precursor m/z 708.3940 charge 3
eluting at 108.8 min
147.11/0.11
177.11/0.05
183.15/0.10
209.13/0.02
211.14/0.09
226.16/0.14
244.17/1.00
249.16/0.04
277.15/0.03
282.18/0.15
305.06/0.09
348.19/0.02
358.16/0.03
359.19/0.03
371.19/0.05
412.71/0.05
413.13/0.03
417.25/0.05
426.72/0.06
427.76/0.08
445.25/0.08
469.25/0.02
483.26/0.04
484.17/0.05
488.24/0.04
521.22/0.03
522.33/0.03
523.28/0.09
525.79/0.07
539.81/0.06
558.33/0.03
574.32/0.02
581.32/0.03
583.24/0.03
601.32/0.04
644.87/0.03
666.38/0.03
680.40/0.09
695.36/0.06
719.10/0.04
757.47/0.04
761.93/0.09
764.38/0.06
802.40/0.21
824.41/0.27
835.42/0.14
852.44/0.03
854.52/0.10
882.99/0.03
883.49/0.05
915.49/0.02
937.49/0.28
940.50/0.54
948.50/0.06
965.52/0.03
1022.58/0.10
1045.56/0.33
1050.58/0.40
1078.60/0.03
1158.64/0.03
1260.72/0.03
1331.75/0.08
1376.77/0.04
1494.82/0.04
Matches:
  M(+15.99)LRPLNE(-18.01)LLPLAYIEDPK, 80%
Precursor neutral mass: 2122.160 Da
Fragment ions:
147.11,y1
244.17,y2
359.19,y3
488.24,y4
601.32,y5
764.38,y6
835.42,y7
948.50,y8
1045.56,y9
523.28,y9++
1158.64,y10
852.44,b7
426.72,b7++
965.52,b8
483.26,b8++
1078.60,b9
539.81,b9++
644.87,b11++
680.40,b12++
761.93,b13++
882.99,b15++
940.50,b16++
226.16,y2-H2O
183.15,int(PL-CO)
211.14,int(PL)
249.16,int(YI-CO)
277.15,int(YI)
282.18,int(PLA)
348.19,int(LAY)
358.16,int(IED)
445.25,int(PLAY)
521.22,int(YIED)
558.33,int(PLAYI)
883.49,b15++ isotope

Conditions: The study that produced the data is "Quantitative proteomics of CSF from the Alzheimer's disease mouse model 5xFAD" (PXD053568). Source species: Mus musculus. Conditions of this sample: material: cerebrospinal fluid. Digestion of the proteins employed trypsin. The measurements used Q Exactive HF as the mass spectrometer and HCD for fragmentation.